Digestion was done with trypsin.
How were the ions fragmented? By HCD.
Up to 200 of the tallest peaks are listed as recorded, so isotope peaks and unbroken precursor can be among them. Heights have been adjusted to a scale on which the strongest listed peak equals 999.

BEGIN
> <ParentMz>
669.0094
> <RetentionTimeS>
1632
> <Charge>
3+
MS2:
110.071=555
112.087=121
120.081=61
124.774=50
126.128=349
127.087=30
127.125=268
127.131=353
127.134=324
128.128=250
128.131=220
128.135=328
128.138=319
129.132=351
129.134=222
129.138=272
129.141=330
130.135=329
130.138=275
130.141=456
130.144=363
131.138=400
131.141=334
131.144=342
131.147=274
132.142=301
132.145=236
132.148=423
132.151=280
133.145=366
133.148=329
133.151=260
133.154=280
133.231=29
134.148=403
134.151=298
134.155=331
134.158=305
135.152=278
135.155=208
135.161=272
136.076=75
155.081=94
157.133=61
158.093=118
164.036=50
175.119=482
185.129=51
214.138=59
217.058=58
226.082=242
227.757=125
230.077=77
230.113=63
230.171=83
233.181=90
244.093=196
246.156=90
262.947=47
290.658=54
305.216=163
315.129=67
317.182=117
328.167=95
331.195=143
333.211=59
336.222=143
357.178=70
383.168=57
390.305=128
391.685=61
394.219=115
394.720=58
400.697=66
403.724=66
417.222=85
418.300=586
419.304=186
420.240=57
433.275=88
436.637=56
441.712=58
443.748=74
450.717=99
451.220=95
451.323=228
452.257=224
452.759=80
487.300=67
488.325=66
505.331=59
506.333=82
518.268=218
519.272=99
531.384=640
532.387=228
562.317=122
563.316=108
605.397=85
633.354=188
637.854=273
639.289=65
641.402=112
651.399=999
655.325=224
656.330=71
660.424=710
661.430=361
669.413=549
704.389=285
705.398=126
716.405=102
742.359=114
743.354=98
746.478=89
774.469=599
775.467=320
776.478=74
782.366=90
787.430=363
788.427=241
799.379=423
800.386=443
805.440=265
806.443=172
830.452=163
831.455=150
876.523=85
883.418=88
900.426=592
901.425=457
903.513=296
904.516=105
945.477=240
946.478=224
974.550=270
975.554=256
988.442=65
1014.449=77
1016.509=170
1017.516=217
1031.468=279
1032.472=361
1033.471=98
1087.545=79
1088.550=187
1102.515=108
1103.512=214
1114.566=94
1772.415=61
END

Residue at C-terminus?
R, arginine.

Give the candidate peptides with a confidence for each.
(tmtpro)-LLENEAMTGSHTQNR 99%

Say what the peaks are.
{"110.071": "Imm-H", "112.087": "Imm-R-NH3", "126.128": "reporter ion", "127.125": "reporter ion", "127.131": "reporter ion", "127.134": "reporter ion", "128.128": "reporter ion", "128.131": "reporter ion", "128.135": "reporter ion", "128.138": "reporter ion", "129.132": "reporter ion", "129.134": "reporter ion", "129.138": "reporter ion", "129.141": "reporter ion", "130.135": "reporter ion", "130.138": "reporter ion", "130.141": "reporter ion", "130.144": "reporter ion", "131.138": "reporter ion", "131.141": "reporter ion", "131.144": "reporter ion", "131.147": "reporter ion", "132.142": "reporter ion", "132.145": "reporter ion", "132.148": "reporter ion", "132.151": "reporter ion", "133.145": "reporter ion", "133.148": "reporter ion", "133.151": "reporter ion", "133.154": "reporter ion", "134.148": "reporter ion", "134.151": "reporter ion", "134.155": "reporter ion", "134.158": "reporter ion", "135.152": "reporter ion", "135.155": "reporter ion", "135.161": "reporter ion", "158.093": "y1-NH3", "175.119": "y1", "226.082": "internal EN-H2O", "230.113": "internal TQ", "244.093": "internal EN", "305.216": "intact tag", "315.129": "internal NEA", "328.167": "y5++", "357.178": "internal LEN", "383.168": "internal TGSH", "390.305": "a1", "391.685": "y7-NH3++", "417.222": "y3", "418.300": "b1", "419.304": "b1 M+1", "441.712": "y8-H2O++", "450.717": "y8++", "451.220": "y8++ M+1", "518.268": "y4", "519.272": "y4 M+1", "531.384": "b2", "532.387": "b2 M+1", "655.325": "y5", "656.330": "y5 M+1", "660.424": "b3", "661.430": "b3 M+1", "742.359": "y6", "774.469": "b4", "775.467": "b4 M+1", "799.379": "y7", "900.426": "y8", "901.425": "y8 M+1", "903.513": "b5", "904.516": "b5 M+1", "974.550": "b6", "975.554": "b6 M+1", "1014.449": "y9-NH3", "1031.468": "y9", "1032.472": "y9 M+1", "1033.471": "y9 M+2", "1088.550": "b7-NH3", "1102.515": "y10"}

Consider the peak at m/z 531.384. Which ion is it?
The signal at m/z 531.384 is annotated b2: the first 2 residues (LL), charge 1+.

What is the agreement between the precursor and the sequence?
Referenced to the computed m/z of 669.0079, the error is +2.2 ppm.